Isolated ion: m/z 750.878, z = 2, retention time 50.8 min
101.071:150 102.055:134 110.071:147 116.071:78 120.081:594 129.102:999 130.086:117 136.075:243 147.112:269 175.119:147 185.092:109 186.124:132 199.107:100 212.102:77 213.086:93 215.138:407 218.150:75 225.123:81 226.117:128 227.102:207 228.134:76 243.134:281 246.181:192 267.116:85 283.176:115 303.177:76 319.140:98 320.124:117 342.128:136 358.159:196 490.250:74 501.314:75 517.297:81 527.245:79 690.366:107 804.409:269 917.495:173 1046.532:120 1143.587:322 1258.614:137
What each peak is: 147.112 [y1 +K], 246.181 [y2 +V], 490.250 [y4 +ED], 690.366 [y6 +SI], 804.409 [y7 +N], 917.495 [y8 +I], 1046.532 [y9 +E], 1143.587 [y10 +P], 1258.614 [y11 +D], 243.134 [b2 +IE], 358.159 [b3 +D], 129.102 [y1-H2O], 130.086 [y1-NH3], 225.123 [b2-H2O], 215.138 [a2], 342.128 [int(EDP)], 102.055 [imm E]
Hits:
1) IEDPEINSIEDVK | good, 90%
Modified residues: none
Elemental formula: C64H105N15O26
Calculated mass: 1499.7355 Da
Explained intensity: 57%
Bond coverage: 9 of 12
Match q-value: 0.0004
Protein's organism: Mus musculus
Precursor neutral mass: 1499.741 Da
Stretches of unproven order: I1-E2, S8-I9, E10-D11

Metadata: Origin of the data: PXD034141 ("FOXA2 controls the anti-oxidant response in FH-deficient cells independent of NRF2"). The sample was obtained from Mus musculus. Conditions of this sample: strain: Fh1fl/fl cell line; material: cells; genotype: wild type (Fh1 floxed); time: 48 hours culture; extract: RIME immunoprecipitation, on-bead tryptic digest. The peptides result from digestion with trypsin. Fragmentation was carried out by HCD, with Q Exactive HF as the instrument.